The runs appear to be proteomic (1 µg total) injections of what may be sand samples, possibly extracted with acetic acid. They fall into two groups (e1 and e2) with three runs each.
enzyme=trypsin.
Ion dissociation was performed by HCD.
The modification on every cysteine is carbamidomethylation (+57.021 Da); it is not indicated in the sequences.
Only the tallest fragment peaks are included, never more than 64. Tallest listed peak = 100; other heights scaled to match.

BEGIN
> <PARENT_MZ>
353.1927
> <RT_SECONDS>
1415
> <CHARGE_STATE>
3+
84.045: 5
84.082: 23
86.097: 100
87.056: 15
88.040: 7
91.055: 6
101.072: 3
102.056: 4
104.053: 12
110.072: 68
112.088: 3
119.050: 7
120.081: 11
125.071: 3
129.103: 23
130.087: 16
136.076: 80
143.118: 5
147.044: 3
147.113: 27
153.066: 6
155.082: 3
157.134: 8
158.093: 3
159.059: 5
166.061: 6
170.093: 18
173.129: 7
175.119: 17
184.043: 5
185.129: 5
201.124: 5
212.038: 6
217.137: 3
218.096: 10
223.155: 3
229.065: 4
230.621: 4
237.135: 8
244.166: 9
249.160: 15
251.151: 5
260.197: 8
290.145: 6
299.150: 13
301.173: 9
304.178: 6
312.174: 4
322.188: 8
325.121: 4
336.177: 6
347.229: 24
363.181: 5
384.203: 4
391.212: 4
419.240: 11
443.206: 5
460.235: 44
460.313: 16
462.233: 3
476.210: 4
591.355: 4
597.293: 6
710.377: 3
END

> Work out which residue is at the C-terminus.
Arginine, i.e. R.

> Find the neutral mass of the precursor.
1056.556 Da [(m/z − 1.00728) × 3].

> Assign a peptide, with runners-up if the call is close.
YIALHPGMR
Estimated confidence: 0.99

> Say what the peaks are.
86.10 immonium L/I; 104.05 immonium M; 110.07 immonium H; 112.09 immonium R-NH3; 136.08 immonium Y; 155.08 int(PG); 157.13 int(IA-CO); 158.09 y1-NH3; 175.12 y1; 185.13 int(IA); 223.16 int(LH-CO); 230.62 y4^2; 249.16 a2; 251.15 int(LH); 299.15 y5^2; 322.19 int(ALH); 363.18 y3; 391.21 y7^2; 419.24 int(ALHP); 443.21 y4-NH3; 460.24 y4; 597.29 y5; 710.38 y6